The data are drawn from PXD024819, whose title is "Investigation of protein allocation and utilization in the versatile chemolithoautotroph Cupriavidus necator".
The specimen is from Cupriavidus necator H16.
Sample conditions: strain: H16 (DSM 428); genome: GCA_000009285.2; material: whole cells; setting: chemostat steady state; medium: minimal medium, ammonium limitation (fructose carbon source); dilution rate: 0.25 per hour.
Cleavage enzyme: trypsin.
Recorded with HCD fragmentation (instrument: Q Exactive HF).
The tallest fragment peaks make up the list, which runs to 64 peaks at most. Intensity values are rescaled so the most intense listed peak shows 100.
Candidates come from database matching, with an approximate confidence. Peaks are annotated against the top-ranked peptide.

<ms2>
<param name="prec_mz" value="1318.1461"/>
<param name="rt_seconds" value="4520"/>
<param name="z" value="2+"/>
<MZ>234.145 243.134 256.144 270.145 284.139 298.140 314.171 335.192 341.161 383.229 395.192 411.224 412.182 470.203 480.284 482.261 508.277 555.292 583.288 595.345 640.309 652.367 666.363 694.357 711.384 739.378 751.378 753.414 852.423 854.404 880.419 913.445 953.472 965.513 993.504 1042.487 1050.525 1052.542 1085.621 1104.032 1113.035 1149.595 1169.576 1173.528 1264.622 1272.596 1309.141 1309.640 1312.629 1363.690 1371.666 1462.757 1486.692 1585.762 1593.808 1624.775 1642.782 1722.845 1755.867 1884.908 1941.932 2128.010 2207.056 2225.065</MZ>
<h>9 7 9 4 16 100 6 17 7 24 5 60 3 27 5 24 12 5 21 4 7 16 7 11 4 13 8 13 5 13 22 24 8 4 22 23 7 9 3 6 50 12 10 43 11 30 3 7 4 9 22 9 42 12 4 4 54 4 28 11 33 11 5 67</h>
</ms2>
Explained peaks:
* 234.15 = y2
* 243.13 = int. EL
* 256.14 = int. PW-CO
* 270.15 = a3
* 284.14 = int. PW
* 298.14 = b3
* 314.17 = int. AEL
* 335.19 = y3
* 341.16 = int. PWG
* 383.23 = a4
* 411.22 = b4
* 470.20 = int. PWGE
* 480.28 = a5
* 482.26 = y4
* 508.28 = b5
* 583.29 = int. PWGEL
* 595.35 = y5
* 640.31 = int. PWGELG
* 652.37 = y6
* 666.36 = a6
* 694.36 = b6
* 751.38 = b7
* 753.41 = y7
* 852.42 = a8
* 880.42 = b8
* 913.45 = y8
* 965.51 = a9
* 993.50 = b9
* 1042.49 = y9
* 1050.53 = b10
* 1104.03 = y20-H2O++
* 1113.04 = y20++
* 1149.60 = b11
* 1169.58 = y21++
* 1173.53 = y10
* 1264.62 = b12
* 1272.60 = y11
* 1309.14 = p-H2O++
* 1309.64 = p-NH3++
* 1363.69 = b13
* 1371.67 = y12
* 1462.76 = b14
* 1486.69 = y13
* 1585.76 = y14
* 1593.81 = b15
* 1624.78 = y15-H2O
* 1642.78 = y15
* 1722.85 = b16
* 1755.87 = y16
* 1884.91 = y17
* 1941.93 = y18
* 2128.01 = y19
* 2207.06 = y20-H2O
* 2225.07 = y20
Candidate: PAELPWGELGVDVVMEC(+57.02)TGLFTSK
Est. probability: 0.99
Mods: carbamidomethylation on C17; Formula: C118H183N27O37S2; Theoretical neutral mass: 2634.2710 Da; Bonds covered: 20 of 23; Observed mass: 2634.278 Da; Cleavage: one end was not made by the enzyme; Order not shown by the fragments: P1-E3, S23-K24